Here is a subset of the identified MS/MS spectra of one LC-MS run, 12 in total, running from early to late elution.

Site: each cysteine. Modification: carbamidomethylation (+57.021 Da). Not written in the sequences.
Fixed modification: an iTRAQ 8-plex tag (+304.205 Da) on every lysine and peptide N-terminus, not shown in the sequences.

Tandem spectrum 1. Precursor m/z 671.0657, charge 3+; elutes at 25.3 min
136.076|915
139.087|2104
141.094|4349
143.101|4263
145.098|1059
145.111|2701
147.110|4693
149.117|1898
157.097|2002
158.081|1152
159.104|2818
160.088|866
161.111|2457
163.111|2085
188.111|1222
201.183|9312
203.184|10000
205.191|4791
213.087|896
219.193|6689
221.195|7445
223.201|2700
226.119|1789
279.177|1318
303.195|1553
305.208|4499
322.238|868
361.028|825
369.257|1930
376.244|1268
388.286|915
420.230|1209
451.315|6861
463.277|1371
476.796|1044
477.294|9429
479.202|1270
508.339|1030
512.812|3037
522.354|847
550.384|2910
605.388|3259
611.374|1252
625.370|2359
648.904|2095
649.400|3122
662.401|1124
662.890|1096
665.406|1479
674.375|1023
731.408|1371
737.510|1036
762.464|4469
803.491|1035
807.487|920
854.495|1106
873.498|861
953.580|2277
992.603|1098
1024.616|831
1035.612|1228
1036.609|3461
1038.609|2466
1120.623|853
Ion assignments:
| m/z | ion |
|---|---|
| 451.32 | y1 |
| 550.38 | y2 |
| 665.41 | y3 |
| 762.46 | y4 |
| 737.51 | b1 |
| 369.26 | b1++ |
| 953.58 | b3 |
| 477.29 | b3++ |
| 1024.62 | b4 |
| 512.81 | b4++ |
| 625.37 | b6++ |
| 731.41 | b8++ |
| 873.50 | y5-NH3 |
| 305.21 | whole tag |
Proposed sequence: KTDAPQPDVK 99%
Calculated monoisotopic mass: 2010.1878 Da | Share of listed intensity explained: 27% | Residues the ladder does not order: T2-D3, P5-Q6

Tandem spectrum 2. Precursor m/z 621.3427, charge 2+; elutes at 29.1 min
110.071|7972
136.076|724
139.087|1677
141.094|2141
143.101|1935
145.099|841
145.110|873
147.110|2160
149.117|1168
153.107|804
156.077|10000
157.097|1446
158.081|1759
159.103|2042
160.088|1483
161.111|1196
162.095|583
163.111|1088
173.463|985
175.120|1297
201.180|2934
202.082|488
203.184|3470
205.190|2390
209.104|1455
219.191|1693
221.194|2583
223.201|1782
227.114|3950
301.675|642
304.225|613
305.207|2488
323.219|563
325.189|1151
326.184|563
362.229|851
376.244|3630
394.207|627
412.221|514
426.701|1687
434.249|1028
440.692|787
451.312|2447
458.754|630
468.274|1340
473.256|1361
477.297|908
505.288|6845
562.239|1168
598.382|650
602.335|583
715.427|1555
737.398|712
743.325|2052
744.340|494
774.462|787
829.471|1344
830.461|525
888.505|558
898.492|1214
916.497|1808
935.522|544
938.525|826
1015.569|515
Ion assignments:
| m/z | ion |
|---|---|
| 156.08 | y1 |
| 227.11 | y2 |
| 326.18 | y3 |
| 737.40 | y7 |
| 376.24 | b1 |
| 505.29 | b2 |
| 602.34 | b3 |
| 715.43 | b4 |
| 829.47 | b5 |
| 916.50 | b6 |
| 1015.57 | b7 |
| 209.10 | y2-H2O |
| 898.49 | b6-H2O |
| 477.30 | a2 |
| 888.51 | a6 |
| 325.19 | int PLN |
| 412.22 | int PLNS |
| 110.07 | immonium H |
Proposed sequence: AEPLNSVAH 99%
Calculated monoisotopic mass: 1240.6719 Da | Share of listed intensity explained: 42% | Residues the ladder does not order: none

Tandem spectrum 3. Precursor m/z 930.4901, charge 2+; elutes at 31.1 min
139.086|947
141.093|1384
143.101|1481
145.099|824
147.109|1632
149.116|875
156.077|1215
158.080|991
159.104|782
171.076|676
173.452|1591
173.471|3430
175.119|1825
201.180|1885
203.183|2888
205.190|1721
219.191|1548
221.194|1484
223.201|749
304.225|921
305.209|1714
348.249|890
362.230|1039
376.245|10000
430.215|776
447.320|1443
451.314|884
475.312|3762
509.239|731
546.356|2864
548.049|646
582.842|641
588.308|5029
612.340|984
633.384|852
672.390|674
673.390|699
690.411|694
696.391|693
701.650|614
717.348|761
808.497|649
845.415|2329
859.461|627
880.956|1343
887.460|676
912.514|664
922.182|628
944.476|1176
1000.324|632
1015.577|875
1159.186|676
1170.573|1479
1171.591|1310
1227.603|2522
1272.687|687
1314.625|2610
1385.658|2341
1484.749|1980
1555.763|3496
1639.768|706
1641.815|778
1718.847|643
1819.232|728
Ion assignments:
| m/z | ion |
|---|---|
| 175.12 | y1 |
| 588.31 | y6 |
| 717.35 | y7 |
| 845.42 | y9 |
| 944.48 | y10 |
| 1170.57 | y12 |
| 1227.60 | y13 |
| 1314.63 | y14 |
| 1385.66 | y15 |
| 1484.75 | y16 |
| 376.25 | b1 |
| 475.31 | b2 |
| 546.36 | b3 |
| 633.38 | b4 |
| 690.41 | b5 |
| 1015.58 | b8 |
| 1272.69 | b11 |
| 672.39 | b5-H2O |
| 348.25 | a1 |
| 447.32 | a2 |
Proposed sequence: AVASGPEVGAEPAASSR 99%
Calculated monoisotopic mass: 1858.9692 Da | Share of listed intensity explained: 47% | Residues the ladder does not order: P6-E7, G9-A10, P12-S16

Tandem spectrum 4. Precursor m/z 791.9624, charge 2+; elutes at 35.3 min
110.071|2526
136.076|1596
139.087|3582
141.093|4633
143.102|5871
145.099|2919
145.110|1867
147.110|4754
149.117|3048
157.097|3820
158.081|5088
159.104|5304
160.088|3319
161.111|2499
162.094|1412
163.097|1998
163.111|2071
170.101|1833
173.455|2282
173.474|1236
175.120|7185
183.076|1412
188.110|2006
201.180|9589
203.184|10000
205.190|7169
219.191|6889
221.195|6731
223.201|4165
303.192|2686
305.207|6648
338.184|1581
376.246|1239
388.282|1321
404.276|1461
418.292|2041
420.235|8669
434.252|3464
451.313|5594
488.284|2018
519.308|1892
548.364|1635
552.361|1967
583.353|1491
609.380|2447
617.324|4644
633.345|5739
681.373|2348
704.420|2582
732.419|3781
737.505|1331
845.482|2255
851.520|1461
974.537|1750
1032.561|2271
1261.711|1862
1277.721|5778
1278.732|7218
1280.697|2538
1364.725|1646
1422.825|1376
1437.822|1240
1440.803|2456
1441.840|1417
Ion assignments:
| m/z | ion |
|---|---|
| 451.31 | y1 |
| 552.36 | y2 |
| 609.38 | y3 |
| 420.24 | b1 |
| 519.31 | b2 |
| 633.35 | b3 |
| 732.42 | b4 |
| 974.54 | b6 |
| 704.42 | a4 |
| 305.21 | whole tag |
Proposed sequence: DVNVIEGTK 99%
Calculated monoisotopic mass: 1581.9187 Da | Share of listed intensity explained: 19% | Residues the ladder does not order: I5-E6

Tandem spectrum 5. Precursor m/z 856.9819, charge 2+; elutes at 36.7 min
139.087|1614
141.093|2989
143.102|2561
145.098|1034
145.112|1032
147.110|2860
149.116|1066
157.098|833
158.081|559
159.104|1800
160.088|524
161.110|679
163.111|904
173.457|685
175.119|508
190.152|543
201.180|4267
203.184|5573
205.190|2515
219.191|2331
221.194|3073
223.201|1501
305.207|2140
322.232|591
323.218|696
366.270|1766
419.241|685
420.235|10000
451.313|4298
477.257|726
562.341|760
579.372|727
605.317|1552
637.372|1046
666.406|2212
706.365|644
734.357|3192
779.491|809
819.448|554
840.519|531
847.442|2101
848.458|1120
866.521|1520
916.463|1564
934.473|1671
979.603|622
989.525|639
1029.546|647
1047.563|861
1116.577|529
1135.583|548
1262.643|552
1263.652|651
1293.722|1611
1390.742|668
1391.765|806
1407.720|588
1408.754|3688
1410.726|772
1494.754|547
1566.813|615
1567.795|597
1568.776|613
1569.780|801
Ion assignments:
| m/z | ion |
|---|---|
| 451.31 | y1 |
| 579.37 | y2 |
| 666.41 | y3 |
| 779.49 | y4 |
| 866.52 | y5 |
| 979.60 | y6 |
| 1293.72 | y9 |
| 420.24 | b1 |
| 477.26 | b2 |
| 605.32 | b3 |
| 734.36 | b4 |
| 847.44 | b5 |
| 934.47 | b6 |
| 1047.56 | b7 |
| 1262.64 | b9 |
| 562.34 | y2-NH3 |
| 916.46 | b6-H2O |
| 1029.55 | b7-H2O |
| 1116.58 | b8-H2O |
| 706.37 | a4 |
| 819.45 | a5 |
| 848.46 | parent-NH3++ |
| 1263.65 | b9 M+1 |
Proposed sequence: DGQELSLSQK 99%
Calculated monoisotopic mass: 1711.9566 Da | Share of listed intensity explained: 40% | Residues the ladder does not order: none

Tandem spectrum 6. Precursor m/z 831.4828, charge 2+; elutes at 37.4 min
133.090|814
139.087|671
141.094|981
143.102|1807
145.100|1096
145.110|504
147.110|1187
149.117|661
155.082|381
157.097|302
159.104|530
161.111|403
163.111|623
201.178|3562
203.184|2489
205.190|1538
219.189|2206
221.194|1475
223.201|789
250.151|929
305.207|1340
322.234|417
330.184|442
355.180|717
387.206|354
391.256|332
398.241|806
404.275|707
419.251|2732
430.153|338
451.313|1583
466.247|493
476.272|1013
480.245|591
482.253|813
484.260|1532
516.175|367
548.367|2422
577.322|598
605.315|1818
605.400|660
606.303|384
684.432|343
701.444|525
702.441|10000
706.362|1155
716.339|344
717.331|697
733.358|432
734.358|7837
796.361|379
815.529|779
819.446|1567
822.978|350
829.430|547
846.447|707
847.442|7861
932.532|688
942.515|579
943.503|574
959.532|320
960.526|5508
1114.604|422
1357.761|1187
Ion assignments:
| m/z | ion |
|---|---|
| 451.31 | y1 |
| 548.37 | y2 |
| 605.40 | y3 |
| 702.44 | y4 |
| 815.53 | y5 |
| 419.25 | b1 |
| 476.27 | b2 |
| 605.32 | b3 |
| 734.36 | b4 |
| 847.44 | b5 |
| 960.53 | b6 |
| 1114.60 | b8 |
| 684.43 | y4-H2O |
| 716.34 | b4-H2O |
| 717.33 | b4-NH3 |
| 829.43 | b5-H2O |
| 942.52 | b6-H2O |
| 943.50 | b6-NH3 |
| 391.26 | a1 |
| 577.32 | a3 |
| 706.36 | a4 |
| 819.45 | a5 |
| 932.53 | a6 |
| 822.98 | parent-NH3++ |
| 155.08 | int PG |
Proposed sequence: NGEEIIPGPK 99%
Calculated monoisotopic mass: 1660.9609 Da | Share of listed intensity explained: 59% | Residues the ladder does not order: none

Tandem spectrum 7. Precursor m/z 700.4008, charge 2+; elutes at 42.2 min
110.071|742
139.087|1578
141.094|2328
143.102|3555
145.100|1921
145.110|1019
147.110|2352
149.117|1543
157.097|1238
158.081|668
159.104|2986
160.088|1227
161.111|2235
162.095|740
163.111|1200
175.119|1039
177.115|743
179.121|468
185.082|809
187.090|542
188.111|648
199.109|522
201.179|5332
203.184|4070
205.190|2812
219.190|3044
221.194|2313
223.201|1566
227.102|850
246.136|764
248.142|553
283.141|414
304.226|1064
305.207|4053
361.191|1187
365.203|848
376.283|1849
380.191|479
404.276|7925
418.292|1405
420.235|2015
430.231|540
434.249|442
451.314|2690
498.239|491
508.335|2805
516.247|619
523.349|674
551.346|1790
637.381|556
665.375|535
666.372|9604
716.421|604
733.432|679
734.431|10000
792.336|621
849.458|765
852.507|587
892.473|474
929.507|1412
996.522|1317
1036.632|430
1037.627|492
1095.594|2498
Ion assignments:
| m/z | ion |
|---|---|
| 451.31 | y1 |
| 508.34 | y2 |
| 637.38 | y3 |
| 734.43 | y4 |
| 849.46 | y5 |
| 996.52 | y6 |
| 404.28 | b1 |
| 551.35 | b2 |
| 666.37 | b3 |
| 892.47 | b5 |
| 716.42 | y4-H2O |
| 376.28 | a1 |
| 523.35 | a2 |
Proposed sequence: VFDPEGK 99%
Calculated monoisotopic mass: 1398.7968 Da | Share of listed intensity explained: 36% | Residues the ladder does not order: none

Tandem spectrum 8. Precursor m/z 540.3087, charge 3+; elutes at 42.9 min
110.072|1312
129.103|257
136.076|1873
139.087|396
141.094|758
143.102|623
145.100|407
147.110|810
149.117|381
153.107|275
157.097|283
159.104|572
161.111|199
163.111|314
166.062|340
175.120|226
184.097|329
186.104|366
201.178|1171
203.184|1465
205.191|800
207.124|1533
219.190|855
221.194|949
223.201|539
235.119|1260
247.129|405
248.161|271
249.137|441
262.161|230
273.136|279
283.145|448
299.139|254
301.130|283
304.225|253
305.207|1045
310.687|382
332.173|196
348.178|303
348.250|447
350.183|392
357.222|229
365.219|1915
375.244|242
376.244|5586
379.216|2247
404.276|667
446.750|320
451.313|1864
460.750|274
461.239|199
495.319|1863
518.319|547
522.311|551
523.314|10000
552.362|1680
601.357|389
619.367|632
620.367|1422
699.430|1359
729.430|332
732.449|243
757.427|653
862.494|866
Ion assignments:
| m/z | ion |
|---|---|
| 451.31 | y1 |
| 552.36 | y2 |
| 699.43 | y3 |
| 862.49 | y4 |
| 376.24 | b1 |
| 523.31 | b2 |
| 620.37 | b3 |
| 757.43 | b4 |
| 379.22 | b4++ |
| 460.75 | b5++ |
| 348.25 | a1 |
| 495.32 | a2 |
| 729.43 | a4 |
| 207.12 | int PH-CO |
| 235.12 | int PH |
| 301.13 | int HY |
| 110.07 | immonium H |
| 136.08 | immonium Y |
Proposed sequence: AFPHYFTK 99%
Calculated monoisotopic mass: 1617.9129 Da | Share of listed intensity explained: 60% | Residues the ladder does not order: none

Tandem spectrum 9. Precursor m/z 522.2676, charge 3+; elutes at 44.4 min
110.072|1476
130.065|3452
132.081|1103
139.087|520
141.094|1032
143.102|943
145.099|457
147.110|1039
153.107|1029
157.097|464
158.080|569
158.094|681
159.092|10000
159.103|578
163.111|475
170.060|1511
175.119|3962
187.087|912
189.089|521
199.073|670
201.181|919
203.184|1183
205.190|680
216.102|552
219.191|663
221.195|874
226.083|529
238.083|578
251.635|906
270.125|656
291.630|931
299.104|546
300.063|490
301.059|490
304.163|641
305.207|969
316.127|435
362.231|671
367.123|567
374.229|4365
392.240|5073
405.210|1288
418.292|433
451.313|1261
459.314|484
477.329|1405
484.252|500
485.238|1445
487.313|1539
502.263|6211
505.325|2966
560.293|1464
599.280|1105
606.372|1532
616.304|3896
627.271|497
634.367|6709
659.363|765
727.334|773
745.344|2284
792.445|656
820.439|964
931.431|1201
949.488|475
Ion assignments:
| m/z | ion |
|---|---|
| 175.12 | y1 |
| 304.16 | y2 |
| 405.21 | y3 |
| 502.26 | y4 |
| 251.64 | y4++ |
| 616.30 | y5 |
| 745.34 | y6 |
| 931.43 | y7 |
| 392.24 | b1 |
| 505.33 | b2 |
| 634.37 | b3 |
| 820.44 | b4 |
| 949.49 | b5 |
| 158.09 | y1-NH3 |
| 484.25 | y4-H2O |
| 485.24 | y4-NH3 |
| 599.28 | y5-NH3 |
| 727.33 | y6-H2O |
| 487.31 | b2-H2O |
| 477.33 | a2 |
| 606.37 | a3 |
| 316.13 | int EW |
| 159.09 | immonium W |
Proposed sequence: SLEWENPTER 99%
Calculated monoisotopic mass: 1563.7836 Da | Share of listed intensity explained: 60% | Residues the ladder does not order: none

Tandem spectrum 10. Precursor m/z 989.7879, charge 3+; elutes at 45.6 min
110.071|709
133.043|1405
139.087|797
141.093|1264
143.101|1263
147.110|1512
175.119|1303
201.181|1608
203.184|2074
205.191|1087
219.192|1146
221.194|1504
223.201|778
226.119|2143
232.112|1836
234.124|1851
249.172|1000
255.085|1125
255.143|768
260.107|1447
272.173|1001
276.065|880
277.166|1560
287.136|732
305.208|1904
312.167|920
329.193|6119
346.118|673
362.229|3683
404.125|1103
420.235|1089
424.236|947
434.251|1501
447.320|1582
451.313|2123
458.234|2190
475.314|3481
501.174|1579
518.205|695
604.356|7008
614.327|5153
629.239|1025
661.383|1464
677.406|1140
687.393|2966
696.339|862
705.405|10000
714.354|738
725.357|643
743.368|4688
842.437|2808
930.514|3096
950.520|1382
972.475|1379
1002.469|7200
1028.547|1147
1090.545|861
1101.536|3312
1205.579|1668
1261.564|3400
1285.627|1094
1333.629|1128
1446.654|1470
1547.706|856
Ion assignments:
| m/z | ion |
|---|---|
| 175.12 | y1 |
| 272.17 | y2 |
| 329.19 | y3 |
| 458.23 | y4 |
| 614.33 | y6 |
| 743.37 | y7 |
| 842.44 | y8 |
| 1002.47 | y9 |
| 1101.54 | y10 |
| 1261.56 | y11 |
| 1446.65 | y13 |
| 1547.71 | y14 |
| 362.23 | b1 |
| 475.31 | b2 |
| 604.36 | b3 |
| 705.41 | b4 |
| 930.51 | b6 |
| 1090.55 | b7 |
| 1205.58 | b8 |
| 1333.63 | b9 |
| 255.14 | y2-NH3 |
| 312.17 | y3-NH3 |
| 725.36 | y7-H2O |
| 687.39 | b4-H2O |
| 447.32 | a2 |
| 226.12 | int PQ |
| 232.11 | int CV-CO |
| 260.11 | int CV |
| 276.07 | int CD |
| 287.14 | int TGQ |
| 346.12 | int GQC |
| 404.13 | int QCD |
| 501.17 | int PQCD |
| 629.24 | int PQCDQ |
| 133.04 | immonium C(cam) |
Proposed sequence: GIETPQCDQSTGQCVCVEGVEGPR 99%
Calculated monoisotopic mass: 2966.3475 Da | Share of listed intensity explained: 71% | Residues the ladder does not order: P5-Q6, G12-Q13, G19-V20

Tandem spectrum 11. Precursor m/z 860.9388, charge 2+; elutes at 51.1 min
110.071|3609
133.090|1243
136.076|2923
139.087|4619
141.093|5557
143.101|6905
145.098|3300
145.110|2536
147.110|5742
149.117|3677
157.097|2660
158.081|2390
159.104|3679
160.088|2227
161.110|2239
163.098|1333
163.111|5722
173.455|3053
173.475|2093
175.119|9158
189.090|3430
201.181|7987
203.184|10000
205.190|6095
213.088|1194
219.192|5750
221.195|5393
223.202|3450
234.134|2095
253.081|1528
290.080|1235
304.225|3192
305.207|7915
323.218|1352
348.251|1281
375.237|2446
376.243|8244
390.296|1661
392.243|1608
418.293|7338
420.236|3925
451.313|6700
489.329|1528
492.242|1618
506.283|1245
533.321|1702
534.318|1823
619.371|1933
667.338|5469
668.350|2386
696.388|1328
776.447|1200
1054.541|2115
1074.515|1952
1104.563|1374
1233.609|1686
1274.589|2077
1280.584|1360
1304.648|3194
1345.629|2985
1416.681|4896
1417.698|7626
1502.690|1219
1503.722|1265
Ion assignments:
| m/z | ion |
|---|---|
| 175.12 | y1 |
| 375.24 | y3 |
| 667.34 | y5 |
| 1274.59 | y10 |
| 1345.63 | y11 |
| 376.24 | b1 |
| 534.32 | b3 |
| 776.45 | b5 |
| 1054.54 | b7 |
| 348.25 | a1 |
| 136.08 | immonium Y |
Proposed sequence: AASLEYDYETVR 99%
Calculated monoisotopic mass: 1719.8622 Da | Share of listed intensity explained: 18% | Residues the ladder does not order: L4-E5, Y6-D7, Y8-E9, T10-V11

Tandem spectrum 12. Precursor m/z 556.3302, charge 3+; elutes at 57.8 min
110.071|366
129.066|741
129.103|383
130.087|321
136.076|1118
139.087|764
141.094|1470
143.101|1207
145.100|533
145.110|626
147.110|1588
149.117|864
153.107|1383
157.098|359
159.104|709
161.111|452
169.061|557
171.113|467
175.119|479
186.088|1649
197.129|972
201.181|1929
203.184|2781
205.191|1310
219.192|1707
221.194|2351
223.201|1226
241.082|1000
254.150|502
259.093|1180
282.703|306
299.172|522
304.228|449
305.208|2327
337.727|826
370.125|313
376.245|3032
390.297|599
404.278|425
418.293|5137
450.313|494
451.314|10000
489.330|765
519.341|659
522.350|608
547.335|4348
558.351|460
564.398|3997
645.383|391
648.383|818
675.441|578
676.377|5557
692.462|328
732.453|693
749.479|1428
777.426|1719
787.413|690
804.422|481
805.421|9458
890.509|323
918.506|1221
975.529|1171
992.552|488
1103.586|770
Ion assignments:
| m/z | ion |
|---|---|
| 451.31 | y1 |
| 564.40 | y2 |
| 282.70 | y2++ |
| 692.46 | y3 |
| 749.48 | y4 |
| 418.29 | b1 |
| 547.34 | b2 |
| 676.38 | b3 |
| 805.42 | b4 |
| 918.51 | b5 |
| 975.53 | b6 |
| 1103.59 | b7 |
| 675.44 | y3-NH3 |
| 732.45 | y4-NH3 |
| 787.41 | b4-H2O |
| 390.30 | a1 |
| 519.34 | a2 |
| 648.38 | a3 |
| 777.43 | a4 |
| 890.51 | a5 |
| 171.11 | int LG |
| 186.09 | int GQ |
| 241.08 | int EE-H2O |
| 259.09 | int EE |
| 299.17 | int LGQ |
Proposed sequence: LEEELGQLK 99%
Calculated monoisotopic mass: 1665.9763 Da | Share of listed intensity explained: 59% | Residues the ladder does not order: none

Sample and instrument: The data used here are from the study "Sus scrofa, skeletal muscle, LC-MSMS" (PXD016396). This one is from Sus scrofa domesticus. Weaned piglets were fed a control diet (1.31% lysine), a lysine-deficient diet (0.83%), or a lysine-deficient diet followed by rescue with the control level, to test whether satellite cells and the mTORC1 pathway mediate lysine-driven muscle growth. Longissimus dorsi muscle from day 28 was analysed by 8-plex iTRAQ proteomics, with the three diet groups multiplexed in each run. Protease: trypsin. The spectra come from Orbitrap Fusion, and fragmentation was by HCD.